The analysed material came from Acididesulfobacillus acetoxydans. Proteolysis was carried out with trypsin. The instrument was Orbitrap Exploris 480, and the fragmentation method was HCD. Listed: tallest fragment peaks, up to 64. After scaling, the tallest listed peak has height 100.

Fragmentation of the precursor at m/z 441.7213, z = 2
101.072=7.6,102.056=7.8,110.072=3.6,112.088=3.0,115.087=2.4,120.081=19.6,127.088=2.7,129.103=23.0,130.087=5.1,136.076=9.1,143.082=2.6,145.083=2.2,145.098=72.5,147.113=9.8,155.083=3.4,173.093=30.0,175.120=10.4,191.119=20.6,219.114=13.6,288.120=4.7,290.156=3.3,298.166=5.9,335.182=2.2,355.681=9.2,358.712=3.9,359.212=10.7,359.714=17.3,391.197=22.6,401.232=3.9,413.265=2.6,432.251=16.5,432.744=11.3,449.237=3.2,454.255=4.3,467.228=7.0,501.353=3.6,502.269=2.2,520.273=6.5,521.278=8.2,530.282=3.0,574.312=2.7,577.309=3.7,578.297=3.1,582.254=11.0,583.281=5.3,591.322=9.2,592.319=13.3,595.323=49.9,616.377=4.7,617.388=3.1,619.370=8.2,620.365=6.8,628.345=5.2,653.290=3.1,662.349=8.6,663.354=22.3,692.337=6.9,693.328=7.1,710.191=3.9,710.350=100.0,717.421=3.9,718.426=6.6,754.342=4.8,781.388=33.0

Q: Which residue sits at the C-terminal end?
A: K, lysine.

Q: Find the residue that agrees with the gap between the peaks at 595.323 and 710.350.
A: The distance between the peaks is 115.027, which fits the residue mass of aspartate (D), 115.027.

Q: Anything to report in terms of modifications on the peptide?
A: No, there is none to report.

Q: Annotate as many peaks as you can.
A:
Imm-E	102.056
Imm-R-NH3	112.088
y(1)-H2O	129.103
y(1)-NH3	130.087
Imm-Y	136.076
a(2)	145.098
y(1)	147.113
b(2)-H2O	155.083
b(2)	173.093
b(3)	288.120
y(4)++	298.166
y(5)++	355.681
y(6)++	391.197
y(4)-H2O	577.309
y(4)-NH3	578.297
y(4)	595.323
y(5)-H2O	692.337
y(5)-NH3	693.328
y(5)	710.350
y(6)	781.388

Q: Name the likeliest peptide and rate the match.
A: TADYREK
Chance of being right: 98%